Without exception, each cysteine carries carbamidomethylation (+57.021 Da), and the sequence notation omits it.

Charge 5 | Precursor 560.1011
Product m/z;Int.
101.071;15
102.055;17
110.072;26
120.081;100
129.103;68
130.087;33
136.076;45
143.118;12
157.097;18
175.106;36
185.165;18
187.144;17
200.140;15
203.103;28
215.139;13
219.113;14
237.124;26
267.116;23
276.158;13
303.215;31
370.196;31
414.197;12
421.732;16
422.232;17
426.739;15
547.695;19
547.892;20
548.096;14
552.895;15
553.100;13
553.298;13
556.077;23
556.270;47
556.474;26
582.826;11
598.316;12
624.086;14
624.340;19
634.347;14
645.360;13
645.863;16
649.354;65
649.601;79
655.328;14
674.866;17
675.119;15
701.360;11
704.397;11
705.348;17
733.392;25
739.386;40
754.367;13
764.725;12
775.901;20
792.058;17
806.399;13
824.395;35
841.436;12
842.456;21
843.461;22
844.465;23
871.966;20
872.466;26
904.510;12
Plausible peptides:
#1 TTTGNRVFGALKGALDGGLDIPHSDKR, probability 0.60
Annotation:
110.072	immonium H
120.081	immonium F
175.106	a2
203.103	b2
276.158	a3
303.215	y2
370.196	y6(2+)
426.739	y7(2+)
655.328	y12(2+)
739.386	y6
775.901	y15(2+)

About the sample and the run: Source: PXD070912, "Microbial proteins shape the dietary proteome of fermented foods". The sample: material: tempeh; extract: SDS lysate, S-Trap tryptic peptides. The protease here was trypsin. Instrument: Orbitrap Exploris 480; fragmentation: HCD.